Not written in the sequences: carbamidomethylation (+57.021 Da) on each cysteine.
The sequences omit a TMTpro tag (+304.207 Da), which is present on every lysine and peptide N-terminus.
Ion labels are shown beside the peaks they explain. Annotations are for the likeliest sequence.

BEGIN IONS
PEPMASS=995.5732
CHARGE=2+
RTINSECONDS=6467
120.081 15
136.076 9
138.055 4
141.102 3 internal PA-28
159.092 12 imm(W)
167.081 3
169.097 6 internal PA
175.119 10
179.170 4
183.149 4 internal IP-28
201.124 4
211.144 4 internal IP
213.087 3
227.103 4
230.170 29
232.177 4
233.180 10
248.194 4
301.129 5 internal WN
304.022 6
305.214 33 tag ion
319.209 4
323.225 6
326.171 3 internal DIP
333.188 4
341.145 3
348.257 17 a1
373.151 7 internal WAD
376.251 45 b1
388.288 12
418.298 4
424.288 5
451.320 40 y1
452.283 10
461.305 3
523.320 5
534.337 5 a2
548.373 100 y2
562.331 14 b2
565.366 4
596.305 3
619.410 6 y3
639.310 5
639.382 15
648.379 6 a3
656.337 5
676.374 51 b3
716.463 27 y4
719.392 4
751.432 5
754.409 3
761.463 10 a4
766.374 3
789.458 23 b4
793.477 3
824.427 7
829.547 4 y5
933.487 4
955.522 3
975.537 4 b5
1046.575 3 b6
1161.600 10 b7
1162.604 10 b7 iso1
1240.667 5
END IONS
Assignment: AWNIWADIPAPK (confidence 0.99)
Formula: C83[13C]14H146N18[15N]4O22
Theoretical neutral mass: 1989.1333 Da
Matched intensity: 66%
Bond coverage: 11 of 11
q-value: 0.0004
Protein: Alpha-aminoadipic semialdehyde dehydrogenase (Aldh7a1, Q64057)
Species: Rattus norvegicus
Measured neutral mass: 1989.132 Da
Stretches of unproven order: none

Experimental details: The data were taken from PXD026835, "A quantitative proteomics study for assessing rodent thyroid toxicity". Taxonomy: Rattus norvegicus. Conditions of this sample: strain: Wistar (RjHan:WI), male; material: liver; fraction: 2. Digestion of the proteins employed trypsin. Acquisition: HCD on Q Exactive HF.